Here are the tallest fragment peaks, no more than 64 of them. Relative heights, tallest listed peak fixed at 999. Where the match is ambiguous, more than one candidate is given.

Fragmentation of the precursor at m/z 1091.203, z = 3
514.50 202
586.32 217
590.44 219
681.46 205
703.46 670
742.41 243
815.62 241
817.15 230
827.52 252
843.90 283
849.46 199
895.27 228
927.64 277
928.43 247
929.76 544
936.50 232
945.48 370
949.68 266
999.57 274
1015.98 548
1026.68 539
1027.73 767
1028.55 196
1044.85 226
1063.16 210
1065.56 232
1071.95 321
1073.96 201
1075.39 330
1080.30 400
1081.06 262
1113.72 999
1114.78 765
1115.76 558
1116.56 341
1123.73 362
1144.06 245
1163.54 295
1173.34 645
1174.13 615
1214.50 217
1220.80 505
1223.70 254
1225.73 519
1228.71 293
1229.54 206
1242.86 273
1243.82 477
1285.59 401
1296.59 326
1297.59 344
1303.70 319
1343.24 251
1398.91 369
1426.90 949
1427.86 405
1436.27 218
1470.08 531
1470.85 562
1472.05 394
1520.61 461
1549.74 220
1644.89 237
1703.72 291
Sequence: GYLSPYFVNNQDNMSADLESPLILLNESK - 90%
Modifications: none
Formula: C145H223N35O49S
Explained intensity: 36%
Precursor neutral mass: 3270.587 Da
Stretches of unproven order: G1-L3, S4-Y6, F7-V8, N9-A16, D17-L18, L25-K29
Matched peaks: 590.44 y5; 681.46 b6; 703.46 y6; 927.64 b8; 929.76 y8; 1026.68 y9; 1080.30 b19++; 1113.72 y10; 1114.78 y10 isotope; 1123.73 b20++; 1173.34 y21++; 1228.71 b22++; 1242.86 y11; 1285.59 b23++; 1296.59 y23++; 1470.08 y26++; 1470.85 y13; 1472.05 y13 isotope

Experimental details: Species in the dataset: Bathymodiolus thermophilus and Bathymodiolus azoricus. The sample: material: gill tissue. Protein cleavage by trypsin. MS2 resolution: low (0.5 m/z tolerance).